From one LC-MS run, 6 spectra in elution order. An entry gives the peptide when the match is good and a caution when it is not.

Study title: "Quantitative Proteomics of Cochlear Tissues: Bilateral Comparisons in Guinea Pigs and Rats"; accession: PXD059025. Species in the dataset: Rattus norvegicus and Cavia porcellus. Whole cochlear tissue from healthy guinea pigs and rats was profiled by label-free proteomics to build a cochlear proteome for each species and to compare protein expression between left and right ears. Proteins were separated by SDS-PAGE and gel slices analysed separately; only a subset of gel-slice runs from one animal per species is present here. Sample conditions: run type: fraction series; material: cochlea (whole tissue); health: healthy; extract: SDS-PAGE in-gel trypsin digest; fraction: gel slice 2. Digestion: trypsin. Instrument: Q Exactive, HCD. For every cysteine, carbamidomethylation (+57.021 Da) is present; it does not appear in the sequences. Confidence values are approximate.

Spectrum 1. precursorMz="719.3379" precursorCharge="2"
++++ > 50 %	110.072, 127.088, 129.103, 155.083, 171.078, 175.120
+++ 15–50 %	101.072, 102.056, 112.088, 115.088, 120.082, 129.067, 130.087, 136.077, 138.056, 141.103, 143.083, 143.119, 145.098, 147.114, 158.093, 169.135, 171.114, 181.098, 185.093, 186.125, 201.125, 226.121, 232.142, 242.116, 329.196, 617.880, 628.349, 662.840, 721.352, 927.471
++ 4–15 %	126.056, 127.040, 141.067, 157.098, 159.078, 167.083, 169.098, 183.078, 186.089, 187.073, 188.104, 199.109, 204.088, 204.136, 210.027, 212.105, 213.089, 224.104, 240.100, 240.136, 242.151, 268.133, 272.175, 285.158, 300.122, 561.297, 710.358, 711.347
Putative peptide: KGCHPDDIENPR
Confidence in the match: very likely
PTMs: only the fixed ones | Backbone bonds with an ion: 4 of 11 | From protein: Integrin beta (ITGB1, A0A286Y1Y6) | Observed mass: 1436.661 Da
Marked peaks:
175.120  y1
272.175  y2
628.349  y5
186.125  b2
158.093  y1-NH3
169.098  b2-NH3
102.056  immonium E
110.072  immonium H
112.088  immonium R-NH3

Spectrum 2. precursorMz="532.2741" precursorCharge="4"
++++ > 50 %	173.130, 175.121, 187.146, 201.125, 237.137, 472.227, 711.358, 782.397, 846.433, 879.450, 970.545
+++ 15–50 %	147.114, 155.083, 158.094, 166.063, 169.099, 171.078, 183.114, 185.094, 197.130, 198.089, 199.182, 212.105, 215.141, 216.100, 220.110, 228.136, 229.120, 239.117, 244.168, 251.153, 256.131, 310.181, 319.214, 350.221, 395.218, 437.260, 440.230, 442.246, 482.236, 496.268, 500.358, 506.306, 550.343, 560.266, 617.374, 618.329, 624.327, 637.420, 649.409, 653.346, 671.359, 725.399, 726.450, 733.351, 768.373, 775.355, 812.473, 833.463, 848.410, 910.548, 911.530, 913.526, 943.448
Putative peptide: VHLSFSPSQSLPASQTHM[+15.9949]R
Confidence in the match: very likely
PTMs: oxidation on M18 | Backbone bonds with an ion: 8 of 18 | Observed mass: 2125.067 Da
Marked peaks:
175.121  y1
560.266  y4
775.355  y6
943.448  y8
472.227  y8²⁺
237.137  b2
350.221  b3
437.260  b4
671.359  b6
158.094  y1-NH3
395.218  y3-CH4SO
496.268  y4-CH4SO
624.327  y5-CH4SO
782.397  y7-CH4SO
879.450  y8-CH4SO
440.230  y8-CH4SO²⁺
653.346  b6-H2O
711.358  b14-NH3²⁺
256.131  internal-PAS

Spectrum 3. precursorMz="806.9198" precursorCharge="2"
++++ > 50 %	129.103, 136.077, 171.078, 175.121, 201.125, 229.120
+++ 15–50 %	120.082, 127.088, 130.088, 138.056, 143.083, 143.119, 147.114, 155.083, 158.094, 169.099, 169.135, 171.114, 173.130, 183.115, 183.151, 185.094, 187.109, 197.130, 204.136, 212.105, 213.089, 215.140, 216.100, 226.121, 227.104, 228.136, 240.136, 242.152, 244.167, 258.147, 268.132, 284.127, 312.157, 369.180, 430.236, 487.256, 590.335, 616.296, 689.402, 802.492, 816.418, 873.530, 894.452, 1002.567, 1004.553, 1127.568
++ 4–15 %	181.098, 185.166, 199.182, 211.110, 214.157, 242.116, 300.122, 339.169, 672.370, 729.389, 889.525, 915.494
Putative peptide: VEVSAPDVSIEGPEGK
Confidence in the match: near certain
PTMs: none | Backbone bonds with an ion: 10 of 15 | From protein: AHNAK nucleoprotein (Ahnak, A0ABK0LFP9) | Observed mass: 1611.825 Da
Marked peaks:
147.114  y1
204.136  y2
430.236  y4
487.256  y5
616.296  y6
729.389  y7
816.418  y8
915.494  y9
1127.568  y11
229.120  b2
129.103  y1-H2O
130.088  y1-NH3
187.109  y2-NH3
211.110  b2-H2O
201.125  a2
240.136  internal-VSA-H2O
258.147  internal-VSA
284.127  internal-APD
312.157  internal-PDV

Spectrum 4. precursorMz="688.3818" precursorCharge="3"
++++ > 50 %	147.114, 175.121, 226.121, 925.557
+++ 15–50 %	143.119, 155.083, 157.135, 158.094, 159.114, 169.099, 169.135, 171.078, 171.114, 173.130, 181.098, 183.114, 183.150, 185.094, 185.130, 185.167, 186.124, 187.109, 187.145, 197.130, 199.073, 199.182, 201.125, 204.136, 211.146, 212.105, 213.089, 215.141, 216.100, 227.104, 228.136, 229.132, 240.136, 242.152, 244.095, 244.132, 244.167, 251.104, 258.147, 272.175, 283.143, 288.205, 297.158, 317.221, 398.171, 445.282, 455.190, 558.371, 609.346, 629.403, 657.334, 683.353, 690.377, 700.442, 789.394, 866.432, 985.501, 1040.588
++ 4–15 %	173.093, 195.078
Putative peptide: VSGLVDKVDVGKDQEFTVK
Confidence in the match: toss-up
Observed mass: 2062.124 Da
Marked peaks:
147.114  y1
866.432  y7
187.109  b2
244.132  b3
169.099  b2-H2O
226.121  b3-H2O
159.114  a2

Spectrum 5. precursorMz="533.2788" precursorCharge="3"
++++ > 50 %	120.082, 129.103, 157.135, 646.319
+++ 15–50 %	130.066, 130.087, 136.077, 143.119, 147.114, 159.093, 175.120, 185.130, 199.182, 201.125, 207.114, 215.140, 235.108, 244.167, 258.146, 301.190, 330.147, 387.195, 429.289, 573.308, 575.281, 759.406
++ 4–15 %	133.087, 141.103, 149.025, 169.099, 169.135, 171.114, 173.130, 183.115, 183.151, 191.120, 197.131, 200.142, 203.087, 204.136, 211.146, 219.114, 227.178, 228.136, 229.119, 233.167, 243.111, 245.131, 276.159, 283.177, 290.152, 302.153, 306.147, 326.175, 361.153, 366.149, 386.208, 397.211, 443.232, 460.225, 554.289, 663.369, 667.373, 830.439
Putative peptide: ALMAYAFALAGNQEK
Confidence in the match: near certain
PTMs: none | Backbone bonds with an ion: 7 of 14 | Observed mass: 1596.815 Da
Marked peaks:
147.114  y1
276.159  y2
575.281  y5
646.319  y6
759.406  y7
830.439  y8
185.130  b2
129.103  y1-H2O
130.087  y1-NH3
258.146  y2-H2O
130.066  y2-NH3²⁺
386.208  y3-H2O
387.195  y3-NH3
157.135  a2
191.120  internal-AF-CO
203.087  internal-MA
207.114  internal-AY-CO
219.114  internal-AF
235.108  internal-AY
243.111  internal-NQ
290.152  internal-AFA
306.147  internal-AYA
366.149  internal-MAY
120.082  immonium F
136.077  immonium Y

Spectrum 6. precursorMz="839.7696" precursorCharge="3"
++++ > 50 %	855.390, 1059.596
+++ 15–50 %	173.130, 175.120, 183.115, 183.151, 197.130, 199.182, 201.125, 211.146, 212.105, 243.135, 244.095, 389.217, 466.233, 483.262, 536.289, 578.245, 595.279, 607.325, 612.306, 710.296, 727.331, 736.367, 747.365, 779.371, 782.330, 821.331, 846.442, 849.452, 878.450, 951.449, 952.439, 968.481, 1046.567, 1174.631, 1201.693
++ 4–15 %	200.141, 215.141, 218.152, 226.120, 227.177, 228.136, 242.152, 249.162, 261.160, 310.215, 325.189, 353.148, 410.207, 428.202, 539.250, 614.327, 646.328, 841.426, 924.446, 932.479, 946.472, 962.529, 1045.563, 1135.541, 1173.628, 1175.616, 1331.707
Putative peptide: M[+15.9949]QGTLEDQIIQANPLLEAFGNAK
Confidence in the match: very likely
PTMs: oxidation on M1 | Backbone bonds with an ion: 9 of 22 | Observed mass: 2516.287 Da
Marked peaks:
218.152  y2
389.217  y4
536.289  y5
607.325  y6
736.367  y7
849.452  y8
962.529  y9
1059.596  y10
1173.628  y11
200.141  y2-H2O
201.125  y2-NH3
614.327  y12-NH3²⁺
212.105  b2-CH4SO
483.262  b5-CH4SO
612.306  b6-CH4SO
727.331  b7-CH4SO
855.390  b8-CH4SO
968.481  b9-CH4SO
325.189  internal-NPL